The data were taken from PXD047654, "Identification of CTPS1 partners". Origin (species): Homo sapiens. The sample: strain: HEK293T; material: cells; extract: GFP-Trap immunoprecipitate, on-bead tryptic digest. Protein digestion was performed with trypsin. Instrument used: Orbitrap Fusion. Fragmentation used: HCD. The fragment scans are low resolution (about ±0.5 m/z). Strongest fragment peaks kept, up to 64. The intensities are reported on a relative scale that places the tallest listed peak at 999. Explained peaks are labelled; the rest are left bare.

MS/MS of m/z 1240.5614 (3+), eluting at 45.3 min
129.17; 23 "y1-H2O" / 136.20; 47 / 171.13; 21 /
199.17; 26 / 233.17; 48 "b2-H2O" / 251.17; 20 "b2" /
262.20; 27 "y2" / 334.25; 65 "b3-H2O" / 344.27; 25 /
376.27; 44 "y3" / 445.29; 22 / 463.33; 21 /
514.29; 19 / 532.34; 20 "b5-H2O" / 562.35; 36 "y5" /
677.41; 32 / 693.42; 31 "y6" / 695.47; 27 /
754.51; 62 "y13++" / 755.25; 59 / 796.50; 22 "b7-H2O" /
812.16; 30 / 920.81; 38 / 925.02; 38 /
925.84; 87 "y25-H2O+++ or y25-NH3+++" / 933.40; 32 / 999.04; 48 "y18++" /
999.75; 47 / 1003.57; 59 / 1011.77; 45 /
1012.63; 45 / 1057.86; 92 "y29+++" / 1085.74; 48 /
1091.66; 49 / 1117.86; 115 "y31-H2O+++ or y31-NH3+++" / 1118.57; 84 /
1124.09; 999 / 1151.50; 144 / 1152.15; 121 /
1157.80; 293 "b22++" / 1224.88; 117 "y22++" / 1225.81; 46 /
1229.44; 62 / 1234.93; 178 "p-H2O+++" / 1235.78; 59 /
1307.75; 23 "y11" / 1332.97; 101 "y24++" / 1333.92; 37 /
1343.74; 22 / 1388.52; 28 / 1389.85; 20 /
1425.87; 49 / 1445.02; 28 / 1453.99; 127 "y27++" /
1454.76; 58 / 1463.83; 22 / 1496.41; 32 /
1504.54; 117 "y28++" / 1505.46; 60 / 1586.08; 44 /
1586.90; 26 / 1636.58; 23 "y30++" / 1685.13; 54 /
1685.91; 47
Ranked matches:
1) YSTPTYTGGQSESHVQSASEDTVTERVEMSVNDK, probability 0.99
Modifications: none; Monoisotopic mass: 3718.6541 Da; Error: +2.2 ppm; Intensity explained: 38%; Bonds covered: 15 of 33; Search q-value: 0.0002; Taxon: Homo sapiens; Order not shown by the fragments: Y1-S2, T3-P4, G8-Q10, S11-E12, S13-Q16, S17-D21, T24-E28, S30-V31, D33-K34